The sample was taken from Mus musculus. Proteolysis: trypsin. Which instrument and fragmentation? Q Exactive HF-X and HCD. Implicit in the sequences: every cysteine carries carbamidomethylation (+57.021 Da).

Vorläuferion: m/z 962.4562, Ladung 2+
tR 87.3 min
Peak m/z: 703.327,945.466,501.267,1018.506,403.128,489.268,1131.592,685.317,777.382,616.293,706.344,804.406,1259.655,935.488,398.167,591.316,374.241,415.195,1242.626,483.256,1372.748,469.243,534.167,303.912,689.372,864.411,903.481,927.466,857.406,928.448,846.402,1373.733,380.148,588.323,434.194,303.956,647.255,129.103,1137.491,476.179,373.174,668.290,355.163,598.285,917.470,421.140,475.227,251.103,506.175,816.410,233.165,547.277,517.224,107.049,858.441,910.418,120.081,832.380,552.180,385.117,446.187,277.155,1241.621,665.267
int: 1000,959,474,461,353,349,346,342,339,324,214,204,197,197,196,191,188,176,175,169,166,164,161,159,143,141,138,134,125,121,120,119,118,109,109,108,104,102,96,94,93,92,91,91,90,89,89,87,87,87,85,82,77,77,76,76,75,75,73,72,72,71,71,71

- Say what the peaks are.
  1018.51: y10
403.13: b4-H2O
489.27: y5
1131.59: y11
804.41: y8
1259.66: y12
374.24: y4
1242.63: y12-NH3
1372.75: y13
534.17: b5-H2O
903.48: y9
647.26: b6-H2O
129.10: y1-H2O
373.17: internal-TVN[Deamidated]G
421.14: b4
552.18: b5
665.27: b6

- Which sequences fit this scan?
  EGSM[Oxidation]MLQIDVDTVN[Deamidated]GGLK
Assignment confidence: 0.99

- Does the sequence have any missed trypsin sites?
  The peptide contains none.

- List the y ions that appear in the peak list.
  y4, y5, y8, y9, y10, y11, y12 and y13.